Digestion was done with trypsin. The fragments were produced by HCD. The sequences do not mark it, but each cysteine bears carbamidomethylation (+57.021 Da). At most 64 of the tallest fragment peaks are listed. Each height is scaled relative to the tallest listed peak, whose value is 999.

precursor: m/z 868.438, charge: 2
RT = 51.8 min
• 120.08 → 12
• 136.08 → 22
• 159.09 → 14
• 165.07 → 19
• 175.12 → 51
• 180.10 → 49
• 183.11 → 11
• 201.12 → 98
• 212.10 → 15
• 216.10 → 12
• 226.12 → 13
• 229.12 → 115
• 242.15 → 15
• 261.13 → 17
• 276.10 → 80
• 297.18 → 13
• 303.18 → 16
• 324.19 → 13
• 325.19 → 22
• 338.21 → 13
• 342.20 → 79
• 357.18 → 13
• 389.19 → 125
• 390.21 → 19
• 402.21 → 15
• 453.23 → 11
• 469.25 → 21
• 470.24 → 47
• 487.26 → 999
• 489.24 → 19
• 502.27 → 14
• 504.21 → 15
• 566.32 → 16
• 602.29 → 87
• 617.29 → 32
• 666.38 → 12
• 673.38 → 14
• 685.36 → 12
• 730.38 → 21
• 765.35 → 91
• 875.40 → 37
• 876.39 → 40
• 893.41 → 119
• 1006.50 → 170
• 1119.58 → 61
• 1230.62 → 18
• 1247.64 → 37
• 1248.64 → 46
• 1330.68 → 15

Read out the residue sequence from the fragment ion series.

Precursor m/z 868.438, charge 2+, neutral mass 1734.861 Da.

y series, reading in from the C-terminus, initial value water plus a proton (19.018):
y1 175.12: +156.10 = R
y2 303.18: +128.06 = Q
y3 390.21: +87.03 = S
y4 487.26: +97.05 = P
y5 602.29: +115.03 = D
y6 765.35: +163.06 = Y
y7 893.41: +128.06 = Q
y8 1006.50: +113.09 = L/I
y9 1119.58: +113.08 = L/I
y10 1247.64: +128.06 = Q
Delta mass, final y ion to intact peptide (MH+): 488.23 = a stretch of undetermined residues

The b ladder begins at 1.007 (a proton) and is read from the N-terminus:
b2 229.12: +228.11 = maybe D + L/I, or E + V, or M + P; order not shown
b3 342.20: +113.08 = L/I
b4 489.24: +147.04 = M(+15.99)
b6 730.38: +241.14 = maybe L/I + Q; order not shown

Together the steps give {228.11}LM(ox)QLLQYDPSQR, with each open stretch written as its mass. Leu and Ile weigh the same, so both are written L.

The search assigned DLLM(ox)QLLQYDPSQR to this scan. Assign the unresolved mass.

228.11: DL, 228.111 by calculation
Total: 1734.861 Da calculated, 1734.861 Da from the precursor.

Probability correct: 99%
Assignments:
136.08,imm Y
175.12,y1
201.12,a2
216.10,internal SQ
229.12,b2
242.15,internal QL
261.13,internal LM(ox)
276.10,internal M(ox)Q
303.18,y2
324.19,b3-H2O
342.20,b3
389.19,internal LM(ox)Q
390.21,y3
469.25,y4-H2O
470.24,y4-NH3
487.26,y4
489.24,b4
502.27,internal LLM(ox)Q
602.29,y5
666.38,b6-CH4SO
730.38,b6
765.35,y6
875.40,y7-H2O
876.39,y7-NH3
893.41,y7
1006.50,y8
1119.58,y9
1230.62,y10-NH3
1247.64,y10
1248.64,y10 iso1
1330.68,y11-CH4SO